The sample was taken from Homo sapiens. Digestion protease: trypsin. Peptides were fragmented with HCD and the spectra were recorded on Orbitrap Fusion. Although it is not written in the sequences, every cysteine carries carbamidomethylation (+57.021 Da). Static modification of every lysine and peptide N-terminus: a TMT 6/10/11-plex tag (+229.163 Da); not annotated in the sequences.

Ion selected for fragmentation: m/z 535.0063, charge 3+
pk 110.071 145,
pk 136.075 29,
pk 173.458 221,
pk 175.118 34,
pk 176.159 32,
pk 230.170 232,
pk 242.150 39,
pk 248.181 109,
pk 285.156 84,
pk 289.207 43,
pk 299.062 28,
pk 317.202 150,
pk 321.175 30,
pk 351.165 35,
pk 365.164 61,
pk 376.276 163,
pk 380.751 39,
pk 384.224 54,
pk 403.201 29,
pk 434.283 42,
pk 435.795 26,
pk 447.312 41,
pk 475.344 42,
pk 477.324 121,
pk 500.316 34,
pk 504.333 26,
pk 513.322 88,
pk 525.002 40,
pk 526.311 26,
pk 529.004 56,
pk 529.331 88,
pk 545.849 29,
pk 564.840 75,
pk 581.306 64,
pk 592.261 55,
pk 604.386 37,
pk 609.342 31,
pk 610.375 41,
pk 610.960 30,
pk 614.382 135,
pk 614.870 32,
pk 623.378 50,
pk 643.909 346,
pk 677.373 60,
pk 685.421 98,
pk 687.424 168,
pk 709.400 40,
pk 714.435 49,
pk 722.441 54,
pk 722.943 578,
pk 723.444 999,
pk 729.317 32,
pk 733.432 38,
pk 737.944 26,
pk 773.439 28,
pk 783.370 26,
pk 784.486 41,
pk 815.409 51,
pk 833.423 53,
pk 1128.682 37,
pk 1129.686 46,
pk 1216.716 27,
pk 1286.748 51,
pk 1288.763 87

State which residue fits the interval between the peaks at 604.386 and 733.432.
Spacing 129.046 -> glutamate (E), residue mass 129.043.

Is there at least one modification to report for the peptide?
None to report.

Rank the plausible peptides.
SPVKEEVK
P(correct): 0.99
Next best: none close

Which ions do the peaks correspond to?
376.276 -> y1 +K; 475.344 -> y2 +V; 604.386 -> y3 +E; 733.432 -> y4 +E; 545.849 -> y5++ +K; 643.909 -> y7++ +PV; 317.202 -> b1 +S; 513.322 -> b3 +PV; 435.795 -> b4++ +K; 500.316 -> b5++ +E; 1128.682 -> b6 +E; 564.840 -> b6++; 614.382 -> b7++ +V; 289.207 -> a1; 529.004 -> precursor-H2O+++; 529.331 -> precursor-NH3+++; 230.170 -> tag ion; 1129.686 -> b6 iso1